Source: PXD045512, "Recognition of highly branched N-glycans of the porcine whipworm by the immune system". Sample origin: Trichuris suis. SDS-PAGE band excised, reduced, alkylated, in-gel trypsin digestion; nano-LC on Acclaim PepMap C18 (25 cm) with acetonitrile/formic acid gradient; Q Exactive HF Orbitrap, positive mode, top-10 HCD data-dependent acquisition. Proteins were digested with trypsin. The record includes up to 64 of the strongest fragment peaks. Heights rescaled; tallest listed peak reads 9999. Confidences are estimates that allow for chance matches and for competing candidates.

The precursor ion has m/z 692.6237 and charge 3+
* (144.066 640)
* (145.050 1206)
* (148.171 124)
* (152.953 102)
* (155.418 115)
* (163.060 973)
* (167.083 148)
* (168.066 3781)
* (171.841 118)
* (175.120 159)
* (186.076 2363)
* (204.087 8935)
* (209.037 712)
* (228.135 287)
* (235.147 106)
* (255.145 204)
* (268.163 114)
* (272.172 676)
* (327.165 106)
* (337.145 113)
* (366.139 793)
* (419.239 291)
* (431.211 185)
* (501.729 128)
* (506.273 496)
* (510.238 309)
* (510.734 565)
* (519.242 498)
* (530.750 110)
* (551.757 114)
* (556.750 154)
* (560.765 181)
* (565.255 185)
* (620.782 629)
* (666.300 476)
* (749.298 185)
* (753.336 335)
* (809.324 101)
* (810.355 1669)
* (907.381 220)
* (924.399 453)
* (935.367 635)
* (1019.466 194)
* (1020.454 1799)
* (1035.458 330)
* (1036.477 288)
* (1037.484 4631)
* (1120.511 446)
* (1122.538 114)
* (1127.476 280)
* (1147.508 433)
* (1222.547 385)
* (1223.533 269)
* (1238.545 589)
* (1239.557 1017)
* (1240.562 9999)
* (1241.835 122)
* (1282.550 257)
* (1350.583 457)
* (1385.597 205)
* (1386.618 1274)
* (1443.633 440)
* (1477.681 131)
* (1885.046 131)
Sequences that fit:
#1 IN(HexNAc2Hex3Fuc1)GSC(cam)SFPR: 0.90
Formula: C83H134N16O43S
Calculated monoisotopic mass: 2074.8511 Da
Precursor mass error: -0.9 ppm
Bond coverage: 8 of 8
Stretches of unproven order: none
Fragment ions: 175.120 y1 | 272.172 y2 | 419.239 y3 | 506.273 y4 | 666.300 y5 | 753.336 y6 | 810.355 y7 | 924.399 y8 | 228.135 b2 | 255.145 y2-NH3 | 907.381 y8-NH3 | 749.298 b7-NH3 | 144.066 HexNAc fragment oxonium | 168.066 HexNAc-2H2O oxonium | 186.076 HexNAc-H2O oxonium | 204.087 HexNAc oxonium | 366.139 HexHexNAc oxonium | 519.242 Y0 2+ | 620.782 Y1 2+ | 1037.484 Y0 | 1240.562 Y1 | 1386.618 Y1+Fuc | 1443.633 Y2